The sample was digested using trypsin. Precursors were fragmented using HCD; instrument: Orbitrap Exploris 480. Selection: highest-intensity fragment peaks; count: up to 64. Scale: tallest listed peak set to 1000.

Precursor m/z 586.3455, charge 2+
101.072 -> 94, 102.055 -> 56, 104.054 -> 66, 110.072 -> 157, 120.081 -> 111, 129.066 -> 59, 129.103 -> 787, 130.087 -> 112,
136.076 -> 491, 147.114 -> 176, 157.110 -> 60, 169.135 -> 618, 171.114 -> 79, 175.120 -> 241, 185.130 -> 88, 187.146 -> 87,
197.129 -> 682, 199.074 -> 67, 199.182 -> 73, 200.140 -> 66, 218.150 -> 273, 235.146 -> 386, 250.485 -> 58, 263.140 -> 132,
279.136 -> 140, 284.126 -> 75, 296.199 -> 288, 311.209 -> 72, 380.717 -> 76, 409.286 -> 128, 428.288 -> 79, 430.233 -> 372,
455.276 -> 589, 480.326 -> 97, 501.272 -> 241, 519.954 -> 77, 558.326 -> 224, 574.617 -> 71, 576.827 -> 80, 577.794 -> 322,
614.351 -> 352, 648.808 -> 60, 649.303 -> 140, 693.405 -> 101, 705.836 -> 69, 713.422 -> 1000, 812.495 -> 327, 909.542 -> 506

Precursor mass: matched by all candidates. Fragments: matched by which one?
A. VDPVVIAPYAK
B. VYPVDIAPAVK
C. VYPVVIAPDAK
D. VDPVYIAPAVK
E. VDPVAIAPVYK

Option C. Matched b and y ion counts: 2 for A, 6 for B, 11 for C, 1 for D and 1 for E.

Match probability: 0.99
Peak identities: 713.422 y7+; 129.103 y1-H2O+; 197.129 int PV; 169.135 int PV-CO; 455.276 y9++; 909.542 y9+; 136.076 immonium Y; 235.146 a2+; 430.233 y4+; 614.351 y6+; 812.495 y8+; 296.199 int PVV; 218.150 y2+; 501.272 y5+; 558.326 b5+; 147.114 y1+; 263.140 b2+; 130.087 y1-NH3+; 185.130 int IA; 284.126 int APD; 200.140 y2-H2O+